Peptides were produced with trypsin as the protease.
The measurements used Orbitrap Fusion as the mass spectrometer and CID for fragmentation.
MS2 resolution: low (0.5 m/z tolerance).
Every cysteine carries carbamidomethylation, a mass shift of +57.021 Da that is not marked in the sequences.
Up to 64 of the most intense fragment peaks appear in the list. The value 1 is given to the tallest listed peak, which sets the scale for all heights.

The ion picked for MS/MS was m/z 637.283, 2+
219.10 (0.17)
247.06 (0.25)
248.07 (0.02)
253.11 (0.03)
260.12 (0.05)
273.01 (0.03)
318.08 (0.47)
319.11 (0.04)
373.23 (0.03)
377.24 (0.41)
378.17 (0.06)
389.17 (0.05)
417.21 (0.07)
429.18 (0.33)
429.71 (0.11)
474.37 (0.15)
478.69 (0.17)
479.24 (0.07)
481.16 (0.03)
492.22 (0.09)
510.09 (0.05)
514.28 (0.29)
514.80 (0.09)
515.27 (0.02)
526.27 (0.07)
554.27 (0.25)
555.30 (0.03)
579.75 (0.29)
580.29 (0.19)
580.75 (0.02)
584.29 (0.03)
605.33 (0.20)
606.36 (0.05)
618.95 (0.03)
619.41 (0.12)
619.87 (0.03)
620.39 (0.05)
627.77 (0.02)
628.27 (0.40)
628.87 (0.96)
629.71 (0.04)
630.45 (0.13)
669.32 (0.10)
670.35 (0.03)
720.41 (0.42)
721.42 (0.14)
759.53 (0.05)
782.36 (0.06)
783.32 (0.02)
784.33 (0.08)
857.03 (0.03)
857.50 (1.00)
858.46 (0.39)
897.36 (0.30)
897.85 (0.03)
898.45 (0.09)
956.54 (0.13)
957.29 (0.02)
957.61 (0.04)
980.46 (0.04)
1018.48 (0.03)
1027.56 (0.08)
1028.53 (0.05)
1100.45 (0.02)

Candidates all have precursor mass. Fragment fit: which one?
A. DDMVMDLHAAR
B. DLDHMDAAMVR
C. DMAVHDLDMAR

C fits best. b and y ions matched in the spectrum: 5 for A, 2 for B and 19 for C.

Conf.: 0.99
Fragment ions: 857.50 -> y7 | 318.08 -> b3 | 720.41 -> y6 | 377.24 -> y3 | 628.27 -> precursor-H2O^2 | 858.46 -> y7 iso1 | 429.18 -> y7^2 | 897.36 -> b8 | 579.75 -> y10^2 | 514.28 -> y9^2 | 247.06 -> b2 | 554.27 -> b5 | 605.33 -> y5 | 219.10 -> a2 | 478.69 -> y8^2 | 721.42 -> y6 iso1 | 956.54 -> y8 | 669.32 -> b6 | 492.22 -> y4 | 1027.56 -> y9 | 526.27 -> a5 | 417.21 -> b4 | 782.36 -> b7 | 378.17 -> y3 iso1 | 389.17 -> a4 | 606.36 -> y5 iso1 | 555.30 -> b5 iso1 | 670.35 -> b6 iso1 | 783.32 -> b7 iso1